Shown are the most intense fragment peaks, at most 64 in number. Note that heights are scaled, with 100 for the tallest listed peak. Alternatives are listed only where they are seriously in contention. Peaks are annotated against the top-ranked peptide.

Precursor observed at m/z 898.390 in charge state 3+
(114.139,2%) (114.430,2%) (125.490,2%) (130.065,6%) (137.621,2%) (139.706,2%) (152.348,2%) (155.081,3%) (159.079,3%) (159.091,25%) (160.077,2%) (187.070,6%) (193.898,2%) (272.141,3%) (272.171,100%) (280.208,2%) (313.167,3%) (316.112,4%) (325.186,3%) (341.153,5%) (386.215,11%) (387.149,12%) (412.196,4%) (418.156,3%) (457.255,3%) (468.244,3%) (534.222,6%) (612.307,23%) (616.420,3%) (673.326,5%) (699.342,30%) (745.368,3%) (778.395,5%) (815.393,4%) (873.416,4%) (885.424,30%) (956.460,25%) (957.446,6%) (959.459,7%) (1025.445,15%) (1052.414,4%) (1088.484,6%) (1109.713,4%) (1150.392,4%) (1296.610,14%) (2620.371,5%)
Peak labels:
* 272.171 = y2
* 612.307 = y5
* 699.342 = y6
* 885.424 = y7
* 956.460 = y8
* 1296.610 = y11
* 187.070 = b2
* 316.112 = b3
* 387.149 = b4
* 534.222 = b5
* 1052.414 = b9
* 159.079 = a2
* 155.081 = int(PG)
* 412.196 = int(PGWA)
* 159.091 = immonium W
Match: DAEAFFQDQSEEPGWAWSPQDPR (prob. 0.99)
Formula: C120H161N31O41 | Share of listed intensity explained: 69% | Precursor neutral mass: 2692.148 Da | Residues the ladder does not order: D1-A2, F6-Q9, S10-E12, P13-W15, P19-D21, P22-R23

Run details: The sample was sourced from Homo sapiens. Fragmentation = HCD.